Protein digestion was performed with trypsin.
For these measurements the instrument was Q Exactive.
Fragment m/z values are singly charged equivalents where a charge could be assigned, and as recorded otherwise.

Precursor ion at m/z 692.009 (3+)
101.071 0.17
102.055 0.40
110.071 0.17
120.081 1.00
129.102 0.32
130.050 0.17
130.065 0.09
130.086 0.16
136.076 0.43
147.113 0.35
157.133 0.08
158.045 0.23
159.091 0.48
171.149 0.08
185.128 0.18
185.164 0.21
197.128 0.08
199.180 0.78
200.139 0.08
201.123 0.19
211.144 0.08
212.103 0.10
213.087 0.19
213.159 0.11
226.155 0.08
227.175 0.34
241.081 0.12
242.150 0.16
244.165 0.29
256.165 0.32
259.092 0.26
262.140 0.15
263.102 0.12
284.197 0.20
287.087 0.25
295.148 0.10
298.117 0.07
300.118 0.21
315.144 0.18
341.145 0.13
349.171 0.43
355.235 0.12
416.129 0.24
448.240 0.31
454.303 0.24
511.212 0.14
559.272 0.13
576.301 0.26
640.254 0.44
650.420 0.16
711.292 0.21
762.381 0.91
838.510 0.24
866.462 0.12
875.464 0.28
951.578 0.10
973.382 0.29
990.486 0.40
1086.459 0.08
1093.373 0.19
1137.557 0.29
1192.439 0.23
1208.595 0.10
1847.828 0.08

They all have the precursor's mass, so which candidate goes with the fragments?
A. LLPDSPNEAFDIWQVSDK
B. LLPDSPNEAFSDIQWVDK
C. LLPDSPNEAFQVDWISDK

A; LLPDSPNEAFDIWQVSDK. A count of matched b and y ions gives 12 for A, 7 for B and 8 for C.

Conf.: secure
Interpreted peaks:
| m/z | ion |
|---|---|
| 120.081 | immonium F |
| 762.381 | y6 |
| 199.180 | a2 |
| 159.091 | immonium W |
| 640.254 | internal-PDSPNE |
| 349.171 | y3 |
| 102.055 | immonium E |
| 990.486 | y8 |
| 147.113 | y1 |
| 227.175 | b2 |
| 129.102 | y1-H2O |
| 448.240 | y4 |
| 1137.557 | y9 |
| 875.464 | y7 |
| 576.301 | y5 |
| 300.118 | internal-PDS |
| 213.087 | internal-PD |
| 315.144 | internal-WQ |
| 101.071 | immonium Q |
| 130.086 | y1-NH3 |
| 262.140 | y2 |
| 511.212 | internal-PDSPN |
| 341.145 | internal-PNE |
| 559.272 | y5-NH3 |
| 263.102 | internal-FD |
| 1208.595 | y10 |
| 212.103 | internal-PN |
| 1847.828 | y16 |
| 211.144 | internal-LP |